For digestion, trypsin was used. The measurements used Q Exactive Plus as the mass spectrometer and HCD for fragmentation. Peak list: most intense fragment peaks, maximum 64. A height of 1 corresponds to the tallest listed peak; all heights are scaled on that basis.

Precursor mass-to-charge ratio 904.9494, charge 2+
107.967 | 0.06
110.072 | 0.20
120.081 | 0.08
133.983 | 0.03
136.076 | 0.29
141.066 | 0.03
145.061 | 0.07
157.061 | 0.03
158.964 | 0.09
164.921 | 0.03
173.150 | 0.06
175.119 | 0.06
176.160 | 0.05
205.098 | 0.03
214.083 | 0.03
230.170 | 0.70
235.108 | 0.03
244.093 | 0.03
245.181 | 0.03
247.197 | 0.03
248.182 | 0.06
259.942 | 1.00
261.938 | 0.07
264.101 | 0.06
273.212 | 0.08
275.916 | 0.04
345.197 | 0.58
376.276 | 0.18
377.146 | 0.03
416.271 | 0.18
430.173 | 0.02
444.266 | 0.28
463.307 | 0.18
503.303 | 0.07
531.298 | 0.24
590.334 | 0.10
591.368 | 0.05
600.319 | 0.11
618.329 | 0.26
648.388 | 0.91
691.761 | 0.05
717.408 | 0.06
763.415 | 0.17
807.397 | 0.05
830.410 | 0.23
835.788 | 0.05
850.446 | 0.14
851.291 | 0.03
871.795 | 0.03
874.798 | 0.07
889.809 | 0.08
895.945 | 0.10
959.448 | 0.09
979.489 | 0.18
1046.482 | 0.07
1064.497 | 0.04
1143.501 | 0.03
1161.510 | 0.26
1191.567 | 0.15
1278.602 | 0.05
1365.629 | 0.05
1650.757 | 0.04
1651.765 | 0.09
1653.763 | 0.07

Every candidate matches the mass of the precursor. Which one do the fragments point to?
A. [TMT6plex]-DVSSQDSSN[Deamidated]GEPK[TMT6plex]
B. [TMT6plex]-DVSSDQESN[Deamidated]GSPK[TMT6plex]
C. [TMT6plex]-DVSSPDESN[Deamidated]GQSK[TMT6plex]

The peptide is [TMT6plex]-DVSSPDESN[Deamidated]GQSK[TMT6plex] (C).

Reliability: 99%
Labelled peaks: 376.276 [y_1+]; 463.307 [y_2+]; 591.368 [y_3+]; 648.388 [y_4+]; 763.415 [y_5+]; 850.446 [y_6+]; 979.489 [y_7+]; 1191.567 [y_9+]; 1278.602 [y_10+]; 1365.629 [y_11+]; 345.197 [b_1+]; 444.266 [b_2+]; 531.298 [b_3+]; 618.329 [b_4+]; 830.410 [b_6+]; 959.448 [b_7+]; 1046.482 [b_8+]; 1161.510 [b_9+]; 600.319 [b_4-H2O+]; 1143.501 [b_9-H2O+]; 416.271 [a_2+]; 503.303 [a_3+]; 590.334 [a_4+]; 895.945 [precursor-H2O++]; 230.170 [cleaved tag]